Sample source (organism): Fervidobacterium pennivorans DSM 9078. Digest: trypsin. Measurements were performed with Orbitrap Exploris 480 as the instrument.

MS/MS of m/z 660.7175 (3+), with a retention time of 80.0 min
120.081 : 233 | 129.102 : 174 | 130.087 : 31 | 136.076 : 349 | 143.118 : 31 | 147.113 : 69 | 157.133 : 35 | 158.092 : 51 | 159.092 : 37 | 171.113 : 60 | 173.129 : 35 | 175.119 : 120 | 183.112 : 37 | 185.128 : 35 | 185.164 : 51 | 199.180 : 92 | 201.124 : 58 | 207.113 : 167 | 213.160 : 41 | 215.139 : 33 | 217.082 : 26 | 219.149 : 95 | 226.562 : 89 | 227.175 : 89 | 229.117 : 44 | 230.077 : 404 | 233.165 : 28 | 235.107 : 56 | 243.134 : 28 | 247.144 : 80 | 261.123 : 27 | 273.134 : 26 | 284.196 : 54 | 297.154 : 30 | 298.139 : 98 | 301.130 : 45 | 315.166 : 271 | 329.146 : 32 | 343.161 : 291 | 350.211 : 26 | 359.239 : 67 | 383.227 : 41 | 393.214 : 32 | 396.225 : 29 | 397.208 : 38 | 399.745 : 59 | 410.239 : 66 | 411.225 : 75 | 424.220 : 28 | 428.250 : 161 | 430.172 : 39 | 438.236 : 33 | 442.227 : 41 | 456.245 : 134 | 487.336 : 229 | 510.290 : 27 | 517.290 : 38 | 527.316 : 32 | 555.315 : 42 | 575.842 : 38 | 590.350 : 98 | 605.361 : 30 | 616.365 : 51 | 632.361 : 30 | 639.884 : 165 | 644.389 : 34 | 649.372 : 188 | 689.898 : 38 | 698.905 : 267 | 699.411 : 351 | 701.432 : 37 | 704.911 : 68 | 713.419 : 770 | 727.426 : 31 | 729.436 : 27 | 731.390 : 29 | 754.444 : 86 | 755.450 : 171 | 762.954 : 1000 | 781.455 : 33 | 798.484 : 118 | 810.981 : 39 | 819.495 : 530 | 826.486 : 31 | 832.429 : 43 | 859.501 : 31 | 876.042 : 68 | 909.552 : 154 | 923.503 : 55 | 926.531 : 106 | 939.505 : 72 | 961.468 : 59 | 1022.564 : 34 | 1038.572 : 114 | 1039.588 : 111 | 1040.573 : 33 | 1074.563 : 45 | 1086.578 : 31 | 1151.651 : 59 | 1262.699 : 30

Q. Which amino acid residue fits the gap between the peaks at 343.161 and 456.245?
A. A gap of 113.084 fits leucine or isoleucine (L/I), residue mass 113.084.

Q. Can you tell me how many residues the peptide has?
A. The peptide is 18 residues long.

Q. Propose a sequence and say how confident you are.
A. {"GGDLLVFVNRPIPDALRK": 0.99}

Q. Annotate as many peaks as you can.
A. imm. F at 120.08 | y1-H2O at 129.10 | y1-NH3 at 130.09 | y1 at 147.11 | int(AL-CO) at 157.13 | int(AL) at 185.13 | int(LV-CO) at 185.16 | int(LL-CO) at 199.18 | int(DL-CO) at 201.12 | int(LV) at 213.16 | int(VF-CO) at 219.15 | int(LL) at 227.18 | int(DL) at 229.12 | b3 at 230.08 | int(VF) at 247.14 | a4 at 315.17 | b4 at 343.16 | y6²⁺ at 350.21 | int(IPDA) at 397.21 | a5 at 428.25 | b5-H2O at 438.24 | b5 at 456.25 | y4 at 487.34 | int(FVNR) at 517.29 | a6 at 527.32 | b6 at 555.32 | y10²⁺ at 590.35 | b12-H2O²⁺ at 632.36 | y11²⁺ at 639.88 | b13²⁺ at 689.90 | y6 at 699.41 | y12-NH3²⁺ at 704.91 | y12²⁺ at 713.42 | y13-NH3²⁺ at 754.44 | y13²⁺ at 762.95 | y14-NH3²⁺ at 810.98 | y14²⁺ at 819.50 | y15²⁺ at 876.04 | y8 at 909.55

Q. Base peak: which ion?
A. m/z 762.954: y13²⁺, the last 13 residues (VFVNRPIPDALRK), charge 2+.

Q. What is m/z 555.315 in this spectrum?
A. The signal at m/z 555.315 is annotated b6: the first 6 residues (GGDLLV), charge 1+.

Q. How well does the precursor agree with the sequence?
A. Calculation gives m/z 660.7178, hence an error of -0.5 ppm.

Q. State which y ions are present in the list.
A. y1, y4, y6, y8, y10, y11, y12, y13, y14 and y15.